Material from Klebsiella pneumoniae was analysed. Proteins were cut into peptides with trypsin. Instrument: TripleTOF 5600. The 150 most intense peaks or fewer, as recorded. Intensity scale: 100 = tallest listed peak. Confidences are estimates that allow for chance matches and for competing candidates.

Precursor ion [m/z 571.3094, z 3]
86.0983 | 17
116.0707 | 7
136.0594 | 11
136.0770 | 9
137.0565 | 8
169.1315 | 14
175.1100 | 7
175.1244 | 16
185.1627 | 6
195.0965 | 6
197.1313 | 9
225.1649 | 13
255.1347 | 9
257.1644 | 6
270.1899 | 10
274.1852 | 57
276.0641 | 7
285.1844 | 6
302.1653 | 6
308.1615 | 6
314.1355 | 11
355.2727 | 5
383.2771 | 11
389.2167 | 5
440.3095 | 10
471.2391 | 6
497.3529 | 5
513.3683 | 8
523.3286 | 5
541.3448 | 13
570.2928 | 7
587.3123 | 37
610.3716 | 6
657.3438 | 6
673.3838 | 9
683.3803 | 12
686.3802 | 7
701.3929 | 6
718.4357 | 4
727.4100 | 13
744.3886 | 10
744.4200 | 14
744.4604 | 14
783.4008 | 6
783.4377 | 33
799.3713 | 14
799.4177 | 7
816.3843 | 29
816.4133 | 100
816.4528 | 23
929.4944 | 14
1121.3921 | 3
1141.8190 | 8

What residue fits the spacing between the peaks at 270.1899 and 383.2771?
The gap is 113.0872, which matches leucine or isoleucine (L/I), residue mass 113.0841.

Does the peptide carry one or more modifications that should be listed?
The answer is yes: carbamidomethylation on C6.

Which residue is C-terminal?
Arginine, written R.

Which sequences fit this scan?
RLLGTC(cam)DIPVPTDVR, probability 0.99

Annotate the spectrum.
274.1852 y2+; 389.2167 y3+; 587.3123 y5+; 686.3802 y6+; 783.4377 y7+; 270.1899 b2+; 383.2771 b3+; 541.3448 b5+; 816.4133 b7+; 929.4944 b8+; 257.1644 y2-NH3+; 523.3286 b5-H2O+; 799.3713 b7-NH3+; 276.0641 int C(cam)D; 314.1355 int PTD; 86.0983 imm(L/I)

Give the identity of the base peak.
m/z 816.4133 is assigned as b7+, that is, the first 7 residues (RLLGTCD), charge 1+.